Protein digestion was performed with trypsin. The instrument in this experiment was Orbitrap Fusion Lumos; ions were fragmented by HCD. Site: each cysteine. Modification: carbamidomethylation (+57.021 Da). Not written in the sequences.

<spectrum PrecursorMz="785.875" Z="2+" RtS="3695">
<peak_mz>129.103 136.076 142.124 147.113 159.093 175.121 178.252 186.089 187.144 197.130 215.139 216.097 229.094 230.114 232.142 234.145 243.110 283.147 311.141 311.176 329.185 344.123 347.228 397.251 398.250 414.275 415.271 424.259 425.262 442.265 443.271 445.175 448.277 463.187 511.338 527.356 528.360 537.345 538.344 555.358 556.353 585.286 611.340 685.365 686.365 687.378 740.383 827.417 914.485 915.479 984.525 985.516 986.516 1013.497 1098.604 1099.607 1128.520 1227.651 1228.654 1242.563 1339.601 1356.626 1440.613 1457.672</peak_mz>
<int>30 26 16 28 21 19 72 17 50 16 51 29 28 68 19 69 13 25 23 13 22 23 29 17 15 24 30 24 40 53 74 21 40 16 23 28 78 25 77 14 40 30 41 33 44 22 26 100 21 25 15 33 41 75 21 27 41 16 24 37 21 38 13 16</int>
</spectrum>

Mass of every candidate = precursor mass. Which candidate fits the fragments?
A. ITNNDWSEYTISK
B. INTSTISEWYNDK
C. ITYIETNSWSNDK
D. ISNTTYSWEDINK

It's A: ITNNDWSEYTISK. Per candidate, the matched b and y ions number 12 for A, 4 for B, 4 for C and 2 for D.

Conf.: secure
Fragment annotation:
y1-H2O	129.103
imm Y	136.076
y1	147.113
imm W	159.093
a2	187.144
b2-H2O	197.130
b2	215.139
y2	234.145
b3-H2O	311.176
b3	329.185
internal-NND	344.123
y3	347.228
y4	448.277
y5	611.340
y6	740.383
y7	827.417
y8	1013.497
y9	1128.520
y10	1242.563